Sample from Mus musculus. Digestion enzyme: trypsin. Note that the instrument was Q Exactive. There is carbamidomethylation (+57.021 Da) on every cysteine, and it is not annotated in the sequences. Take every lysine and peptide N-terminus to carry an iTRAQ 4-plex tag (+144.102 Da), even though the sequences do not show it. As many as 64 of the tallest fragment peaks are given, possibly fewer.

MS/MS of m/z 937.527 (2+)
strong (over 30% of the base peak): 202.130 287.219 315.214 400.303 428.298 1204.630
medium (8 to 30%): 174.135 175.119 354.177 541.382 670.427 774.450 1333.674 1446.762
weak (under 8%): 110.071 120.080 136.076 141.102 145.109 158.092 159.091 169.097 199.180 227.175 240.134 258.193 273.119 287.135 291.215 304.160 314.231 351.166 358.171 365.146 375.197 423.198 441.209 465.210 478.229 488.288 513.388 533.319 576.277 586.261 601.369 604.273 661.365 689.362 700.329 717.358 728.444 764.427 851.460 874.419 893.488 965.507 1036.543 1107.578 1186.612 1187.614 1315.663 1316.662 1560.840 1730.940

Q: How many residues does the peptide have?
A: Its length is 16 residues.

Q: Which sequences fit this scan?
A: GLLIEPAANSYLLAER
How sure: very high, 99%

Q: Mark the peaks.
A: 175.119 = y1; 304.160 = y2; 375.197 = y3; 488.288 = y4; 601.369 = y5; 764.427 = y6; 851.460 = y7; 965.507 = y8; 1036.543 = y9; 1107.578 = y10; 1204.630 = y11; 1333.674 = y12; 1446.762 = y13; 202.130 = b1; 315.214 = b2; 428.298 = b3; 541.382 = b4; 670.427 = b5; 158.092 = y1-NH3; 287.135 = y2-NH3; 358.171 = y3-NH3; 1186.612 = y11-H2O; 1187.614 = y11-NH3; 1315.663 = y12-H2O; 1316.662 = y12-NH3; 174.135 = a1; 287.219 = a2; 400.303 = a3; 513.388 = a4; 141.102 = PA-CO internal; 169.097 = PA internal; 199.180 = LL-CO internal; 227.175 = LL internal; 240.134 = PAA internal; 273.119 = ANS internal; 354.177 = PAAN internal; 365.146 = NSY internal; 441.209 = PAANS internal; 478.229 = NSYL internal; 604.273 = PAANSY internal; 136.076 = imm(Y); 145.109 = intact tag

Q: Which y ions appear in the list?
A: y1, y2, y3, y4, y5, y6, y7, y8, y9, y10, y11, y12 and y13.

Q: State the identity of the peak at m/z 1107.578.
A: Assignment for m/z 1107.578: y10, i.e. the last 10 residues (AANSYLLAER), charge 1+.

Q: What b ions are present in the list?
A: b1, b2, b3, b4 and b5.

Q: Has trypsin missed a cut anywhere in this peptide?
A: It has none.